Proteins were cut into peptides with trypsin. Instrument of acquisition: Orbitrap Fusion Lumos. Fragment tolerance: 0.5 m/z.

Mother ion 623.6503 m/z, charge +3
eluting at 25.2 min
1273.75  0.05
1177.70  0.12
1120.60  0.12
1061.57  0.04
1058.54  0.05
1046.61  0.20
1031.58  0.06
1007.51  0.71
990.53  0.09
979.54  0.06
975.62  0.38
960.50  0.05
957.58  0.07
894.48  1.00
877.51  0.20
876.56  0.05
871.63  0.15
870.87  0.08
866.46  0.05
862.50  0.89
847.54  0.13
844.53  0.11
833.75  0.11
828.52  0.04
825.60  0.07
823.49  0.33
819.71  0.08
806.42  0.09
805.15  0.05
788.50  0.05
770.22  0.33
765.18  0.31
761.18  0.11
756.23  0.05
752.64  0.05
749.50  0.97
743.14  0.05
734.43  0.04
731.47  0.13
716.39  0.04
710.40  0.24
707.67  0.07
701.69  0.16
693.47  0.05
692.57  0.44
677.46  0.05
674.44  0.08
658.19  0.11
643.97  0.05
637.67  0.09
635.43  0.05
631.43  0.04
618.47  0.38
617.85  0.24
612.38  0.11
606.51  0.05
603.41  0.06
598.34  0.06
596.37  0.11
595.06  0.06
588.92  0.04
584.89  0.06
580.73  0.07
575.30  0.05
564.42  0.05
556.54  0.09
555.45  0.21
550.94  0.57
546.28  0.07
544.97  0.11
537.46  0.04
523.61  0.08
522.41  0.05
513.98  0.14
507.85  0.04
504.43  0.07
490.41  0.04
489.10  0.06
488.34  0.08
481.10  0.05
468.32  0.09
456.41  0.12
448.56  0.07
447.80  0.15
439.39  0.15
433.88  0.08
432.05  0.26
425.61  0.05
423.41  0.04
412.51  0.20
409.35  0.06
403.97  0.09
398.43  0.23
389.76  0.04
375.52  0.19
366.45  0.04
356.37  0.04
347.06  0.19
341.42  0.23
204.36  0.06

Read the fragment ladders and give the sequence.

The precursor m/z of 623.6503 at charge 3+ translates to a neutral mass of 1867.929 Da.

y series read C-terminus first; origin at water plus a proton (19.018):
y2 204.36: +185.34 = tentatively A + N, or G + K/Q, order unknown
y3 341.42: +137.06 = H
y4 456.41: +114.99 = D
y5 555.45: +99.04 = V
y6 692.57: +137.12 = H
y7 749.50: +56.93 = G
y8 862.50: +113.00 = L/I
y9 975.62: +113.12 = L/I
y10 1046.61: +70.99 = A
y12 1273.75: +227.14 = tentatively A + R, or K/Q + V, or L/I + N, order unknown
What is left from the last y ion to MH+: 595.19 = a gap, not read here

Stepping through the b ions from the N-terminus, beginning from a proton (1.007):
b ion 468.32: +467.31 = a gap, not read here
b ion 596.37: +128.05 = K/Q
b ion 710.40: +114.03 = N
b ion 823.49: +113.09 = L/I
b ion 894.48: +70.99 = A
b ion 1007.51: +113.03 = L/I
b ion 1120.60: +113.09 = L/I
b ion 1177.70: +57.10 = G

What the steps support is <gap 467.31>(K/Q)NLALLGHVDH<gap 185.34>; they leave the rest open. Leu and Ile weigh the same, so both are written L.

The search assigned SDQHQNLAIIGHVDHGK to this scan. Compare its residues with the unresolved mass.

467.31 = SDQH (calculated 467.176)
185.34 = GK (calculated 185.116)
The whole peptide comes to 1867.929 Da, against 1867.929 measured.

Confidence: 0.99
Matched peaks: y(2) 204.36, y(3) 341.42, y(7)^2 375.52, b(7)^2 412.51, y(8)^2 432.05, b(8)^2 447.80, y(4) 456.41, b(4) 468.32, y(9)^2 488.34, y(14)^3 513.98, y(5)-H2O 537.46, y(5) 555.45, y(5)+i 556.54, b(5) 596.37, precursor-H2O^3 617.85, y(12)^2 637.67, b(12)^2 658.19, y(6)-H2O 674.44, y(6) 692.57, y(6)+i 693.47, y(13)^2 701.69, b(13)^2 707.67, b(6) 710.40, y(7)-H2O 731.47, y(7) 749.50, y(14)-H2O^2 761.18, b(14)^2 765.18, y(14)^2 770.22, b(7)-NH3 806.42, b(7) 823.49, b(15)^2 833.75, y(8) 862.50, b(8) 894.48, y(9) 975.62, b(9) 1007.51, y(10) 1046.61, b(10) 1120.60, b(11) 1177.70, y(12) 1273.75